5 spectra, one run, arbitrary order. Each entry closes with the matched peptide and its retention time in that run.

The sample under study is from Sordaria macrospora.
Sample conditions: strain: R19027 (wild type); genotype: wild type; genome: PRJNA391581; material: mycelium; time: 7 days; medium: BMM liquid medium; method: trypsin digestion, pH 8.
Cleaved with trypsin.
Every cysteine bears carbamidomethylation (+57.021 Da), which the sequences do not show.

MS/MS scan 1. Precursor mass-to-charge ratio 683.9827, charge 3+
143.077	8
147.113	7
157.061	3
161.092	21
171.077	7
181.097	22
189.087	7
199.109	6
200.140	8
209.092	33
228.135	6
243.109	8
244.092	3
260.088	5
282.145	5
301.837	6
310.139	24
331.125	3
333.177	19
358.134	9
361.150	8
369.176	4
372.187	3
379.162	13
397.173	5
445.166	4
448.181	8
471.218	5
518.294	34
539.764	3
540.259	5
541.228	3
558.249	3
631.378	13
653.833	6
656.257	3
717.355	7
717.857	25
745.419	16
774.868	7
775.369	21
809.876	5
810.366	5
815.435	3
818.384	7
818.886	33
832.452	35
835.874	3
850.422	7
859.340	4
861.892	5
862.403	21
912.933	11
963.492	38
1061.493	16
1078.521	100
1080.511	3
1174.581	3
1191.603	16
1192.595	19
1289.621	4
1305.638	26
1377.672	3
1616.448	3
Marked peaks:
  147.113 y1+ +K
  333.177 y3+ +GE
  518.294 y5+ +GK
  631.378 y6+ +I
  745.419 y7+ +N
  832.452 y8+ +S
  963.492 y9+ +M
  1078.521 y10+ +D
  539.764 y10++
  1191.603 y11+ +I
  1305.638 y12+ +N
  717.355 y14++ +GA
  774.868 y15++ +D
  818.384 y16++ +S
  859.340 b9+
  1061.493 y10-NH3+
  1174.581 y11-NH3+
  809.876 y16-NH3++
  209.092 b2-H2O+
  310.139 b3-H2O+
  397.173 b4-H2O+
  656.257 b7-H2O+
  199.109 a2+
  161.092 TS-CO internal
  171.077 TS-H2O internal
  189.087 TS internal
  200.140 NI-CO internal
  228.135 NI internal
  243.109 GAN internal
  244.092 DGA internal
  260.088 SDG internal
  331.125 SDGA internal
  358.134 DGAN internal
  372.187 SNIG internal
  1192.595 y11+ isotope
Ranking: {"EPTSSDGANIDMSNIGKGEK": "99%"}
Elution time: 30.3 minutes

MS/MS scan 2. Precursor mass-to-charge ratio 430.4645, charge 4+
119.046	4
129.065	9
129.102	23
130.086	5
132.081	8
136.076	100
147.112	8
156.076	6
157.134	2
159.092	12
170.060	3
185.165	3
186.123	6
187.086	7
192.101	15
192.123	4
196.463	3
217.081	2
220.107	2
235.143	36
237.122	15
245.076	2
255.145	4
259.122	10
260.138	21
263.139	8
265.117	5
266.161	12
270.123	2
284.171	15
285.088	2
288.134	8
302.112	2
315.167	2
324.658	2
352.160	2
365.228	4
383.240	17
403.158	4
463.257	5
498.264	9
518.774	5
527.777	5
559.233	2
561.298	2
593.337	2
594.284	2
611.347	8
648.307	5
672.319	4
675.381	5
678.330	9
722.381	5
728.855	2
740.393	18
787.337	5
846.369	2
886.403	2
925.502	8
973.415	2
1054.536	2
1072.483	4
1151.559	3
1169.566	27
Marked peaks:
  147.112 y1+ +K
  284.171 y2+ +H
  383.240 y3+ +V
  192.123 y3++
  498.264 y4+ +D
  611.347 y5+ +I
  740.393 y6+ +E
  925.502 y8+ +GK
  463.257 y8++
  527.777 y9++ +E
  1169.566 y10+ +D
  678.330 y11++ +W
  728.855 y12++ +T
  263.139 b2+ +VY
  129.102 y1-H2O+
  130.086 y1-NH3+
  266.161 y2-H2O+
  365.228 y3-H2O+
  593.337 y5-H2O+
  722.381 y6-H2O+
  518.774 y9-H2O++
  1151.559 y10-H2O+
  235.143 a2+
  186.123 GK internal
  217.081 DE-CO internal
  237.122 YT-CO internal
  245.076 DE internal
  260.138 TW-CO internal
  265.117 YT internal
  270.123 TW-H2O internal
  288.134 TW internal
  302.112 WD internal
  315.167 EGK internal
  352.160 DVH internal
  403.158 TWD internal
  136.076 Imm-Y
  159.092 Imm-W
Ranking: {"VYTWDEGKEIDVHK": "99%"}
Elution time: 30.5 minutes

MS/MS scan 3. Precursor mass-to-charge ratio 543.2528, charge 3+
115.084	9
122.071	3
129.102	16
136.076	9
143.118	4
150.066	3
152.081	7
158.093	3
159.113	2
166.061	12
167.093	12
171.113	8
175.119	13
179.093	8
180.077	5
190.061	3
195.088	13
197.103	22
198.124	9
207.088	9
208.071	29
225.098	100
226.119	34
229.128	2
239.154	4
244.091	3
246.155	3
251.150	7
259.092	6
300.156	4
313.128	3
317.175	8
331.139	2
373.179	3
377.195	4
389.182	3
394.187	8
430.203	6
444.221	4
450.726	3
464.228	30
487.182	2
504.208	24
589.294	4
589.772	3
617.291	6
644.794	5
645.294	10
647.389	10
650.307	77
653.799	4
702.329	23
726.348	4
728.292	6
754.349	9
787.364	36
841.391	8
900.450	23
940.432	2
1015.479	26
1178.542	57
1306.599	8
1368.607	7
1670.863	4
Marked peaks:
  175.119 y1+ +R
  246.155 y2+ +A
  377.195 y3+ +M
  464.228 y4+ +S
  650.307 y5+ +W
  787.364 y6+ +H
  394.187 y6++
  900.450 y7+ +L
  450.726 y7++
  1015.479 y8+ +D
  1178.542 y9+ +Y
  589.772 y9++
  1306.599 y10+ +Q
  653.799 y10++
  702.329 y11++ +P
  225.098 b2+ +SH
  728.292 b6+
  841.391 b7+ +L
  158.093 y1-NH3+
  229.128 y2-NH3+
  644.794 y10-H2O++
  645.294 y10-NH3++
  207.088 b2-H2O+
  197.103 a2+
  198.124 PQ-CO internal
  226.119 PQ internal
  251.150 LH internal
  389.182 PQY internal
  504.208 PQYD internal
  617.291 PQYDL internal
  754.349 PQYDLH internal
  136.076 Imm-Y
Ranking: {"SHPQYDLHWSMAR": "99%"}
Elution time: 33.6 minutes

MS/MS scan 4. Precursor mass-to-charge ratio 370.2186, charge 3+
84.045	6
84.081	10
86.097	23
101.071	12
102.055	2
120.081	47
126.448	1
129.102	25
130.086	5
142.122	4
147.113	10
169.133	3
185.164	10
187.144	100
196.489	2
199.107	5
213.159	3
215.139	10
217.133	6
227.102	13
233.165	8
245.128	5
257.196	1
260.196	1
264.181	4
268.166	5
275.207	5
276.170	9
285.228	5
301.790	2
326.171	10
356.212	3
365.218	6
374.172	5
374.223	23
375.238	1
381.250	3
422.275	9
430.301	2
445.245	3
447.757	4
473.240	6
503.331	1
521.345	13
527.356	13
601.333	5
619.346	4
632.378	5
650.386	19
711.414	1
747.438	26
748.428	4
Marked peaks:
  147.113 y1+ +K
  275.207 y2+ +K
  422.275 y3+ +F
  521.345 y4+ +V
  650.386 y5+ +E
  747.438 y6+ +P
  374.223 y6++
  447.757 y7++ +F
  215.139 b2+ +TI
  129.102 y1-H2O+
  130.086 y1-NH3+
  257.196 y2-H2O+
  503.331 y4-H2O+
  632.378 y5-H2O+
  365.218 y6-H2O++
  187.144 a2+
  199.107 PE-CO internal
  217.133 FP-CO internal
  227.102 PE internal
  245.128 FP internal
  276.170 FK internal
  326.171 PEV internal
  374.172 FPE internal
  375.238 VFK internal
  473.240 FPEV internal
  601.333 PEVFK internal
  84.045 Imm-E-H2O
  84.081 Imm-K-NH3
  86.097 Imm-L/I
  102.055 Imm-E
  120.081 Imm-F
Ranking: {"TIFPEVFKK": "99%"}
Elution time: 44.0 minutes

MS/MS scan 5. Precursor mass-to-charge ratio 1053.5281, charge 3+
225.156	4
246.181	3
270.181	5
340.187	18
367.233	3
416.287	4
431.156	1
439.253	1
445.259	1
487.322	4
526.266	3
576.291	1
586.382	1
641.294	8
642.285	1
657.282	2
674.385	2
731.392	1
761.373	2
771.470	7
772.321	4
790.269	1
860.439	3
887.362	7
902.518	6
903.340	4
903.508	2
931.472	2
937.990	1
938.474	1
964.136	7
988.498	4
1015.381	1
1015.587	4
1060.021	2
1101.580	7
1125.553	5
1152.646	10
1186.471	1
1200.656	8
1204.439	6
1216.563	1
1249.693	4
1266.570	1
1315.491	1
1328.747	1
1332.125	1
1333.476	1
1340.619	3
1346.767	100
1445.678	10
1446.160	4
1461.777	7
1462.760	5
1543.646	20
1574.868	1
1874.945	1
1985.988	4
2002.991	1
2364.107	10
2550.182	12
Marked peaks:
  246.181 y2+ +VK
  416.287 y4+ +GL
  487.322 y5+ +A
  586.382 y6+ +V
  771.470 y8+ +GQ
  902.518 y9+ +M
  1015.587 y10+ +L
  1152.646 y11+ +H
  1249.693 y12+ +P
  1346.767 y13+ +P
  1461.777 y14+ +D
  731.392 y14++
  1574.868 y15+ +I
  1874.945 y18+ +GNE
  937.990 y18++
  2364.107 y22+
  2550.182 y23+ +W
  270.181 b3+ +GIV
  367.233 b4+ +P
  1985.988 y19-NH3+
  1266.570 b11-H2O+
  340.187 PIE internal
  431.156 EWD internal
  439.253 VPIE internal
  526.266 PIEW internal
  576.291 PPHLM internal
  641.294 PIEWD internal
Ranking: {"GIVPIEWDMDQGNEIDPPHLMGQVAGLVK": "99%"}
Elution time: 98.1 minutes